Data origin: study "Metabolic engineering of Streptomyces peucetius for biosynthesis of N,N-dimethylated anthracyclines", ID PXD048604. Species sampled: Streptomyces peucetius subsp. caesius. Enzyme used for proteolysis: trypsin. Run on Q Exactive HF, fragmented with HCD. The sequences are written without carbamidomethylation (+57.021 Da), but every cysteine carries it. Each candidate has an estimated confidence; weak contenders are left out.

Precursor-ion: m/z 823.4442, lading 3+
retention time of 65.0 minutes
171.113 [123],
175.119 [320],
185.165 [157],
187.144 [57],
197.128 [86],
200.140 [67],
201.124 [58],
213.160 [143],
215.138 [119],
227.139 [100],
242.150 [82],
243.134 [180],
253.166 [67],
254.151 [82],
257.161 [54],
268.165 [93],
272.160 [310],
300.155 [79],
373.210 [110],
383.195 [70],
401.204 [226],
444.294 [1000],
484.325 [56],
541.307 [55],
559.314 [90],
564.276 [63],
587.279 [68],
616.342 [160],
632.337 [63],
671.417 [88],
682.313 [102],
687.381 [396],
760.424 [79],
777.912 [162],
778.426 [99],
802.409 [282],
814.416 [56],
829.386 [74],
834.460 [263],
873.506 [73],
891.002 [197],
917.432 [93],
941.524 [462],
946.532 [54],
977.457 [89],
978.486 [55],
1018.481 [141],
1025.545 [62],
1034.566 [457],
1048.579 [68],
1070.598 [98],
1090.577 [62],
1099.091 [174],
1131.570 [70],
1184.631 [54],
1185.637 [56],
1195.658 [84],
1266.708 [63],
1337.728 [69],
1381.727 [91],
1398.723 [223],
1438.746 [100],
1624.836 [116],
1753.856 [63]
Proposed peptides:
1) TGLEWTILRPGILTDDAGN[+0.9840]GLVR (confidence 98%)
Modified residues: deamidation on N19; Share of listed intensity explained: 76%; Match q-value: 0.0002
Peaks accounted for: int(GL) at 171.113; y1 at 175.119; int(LV-28) at 185.165; int(TI-28) at 187.144; int(TI-18) at 197.128; int(LV) at 213.160; int(TI) at 215.138; int(LE) at 243.134; b3-18 at 254.151; y2-17 at 257.161; int(PGI) at 268.165; b3 at 272.160; int(GLE) at 300.155; a4 at 373.210; b4-18 at 383.195; b4 at 401.204; y4 at 444.294; int(TILR) at 484.325; y5 at 559.314; b5 at 587.279; y6 at 616.342; y7 at 687.381; y15^2 at 777.912; y8 at 802.409; y16^2 at 834.460; y17^2 at 891.002; y9 at 917.432; y18^2 at 941.524; y10 at 1018.481; y19^2 at 1034.566; b9 at 1070.598; y20-17^2 at 1090.577; y20^2 at 1099.091; y11 at 1131.570; y14 at 1398.723